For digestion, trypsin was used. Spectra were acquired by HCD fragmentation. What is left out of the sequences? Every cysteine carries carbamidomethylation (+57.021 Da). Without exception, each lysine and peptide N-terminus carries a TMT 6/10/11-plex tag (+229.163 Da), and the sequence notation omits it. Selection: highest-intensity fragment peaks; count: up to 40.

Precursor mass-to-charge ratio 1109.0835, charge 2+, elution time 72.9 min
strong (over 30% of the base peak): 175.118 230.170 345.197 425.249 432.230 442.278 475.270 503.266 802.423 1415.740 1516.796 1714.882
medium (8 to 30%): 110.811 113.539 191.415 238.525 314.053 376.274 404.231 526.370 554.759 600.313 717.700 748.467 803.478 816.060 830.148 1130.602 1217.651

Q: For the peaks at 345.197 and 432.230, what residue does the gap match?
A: Spacing 87.033 -> serine (S), residue mass 87.032.

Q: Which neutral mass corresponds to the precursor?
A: 2216.152 Da, i.e. (m/z − 1.00728) × 2.

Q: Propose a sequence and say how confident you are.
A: DSAPTTPTSPTEFLTPGLR, 99%

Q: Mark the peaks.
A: b2 (432.230); cleaved tag (230.170); b1 (345.197); y13 (1415.740); y16 (1714.882); b3 (503.266); a3 (475.270); b6 (802.423); y4 (442.278); y14 (1516.796); y4-NH3 (425.249); y1 (175.118); y11 (1217.651); a2 (404.231); y10 (1130.602); y7 (803.478); b4 (600.313)

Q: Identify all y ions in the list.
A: y1, y4, y7, y10, y11, y13, y14 and y16.

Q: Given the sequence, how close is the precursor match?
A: The computed m/z is 1109.0837; the error is therefore -0.1 ppm.

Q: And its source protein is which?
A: Sacsin (Sacs, Q9JLC8, Mus musculus), residues 4258 to 4276.

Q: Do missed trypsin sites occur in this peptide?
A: There are none.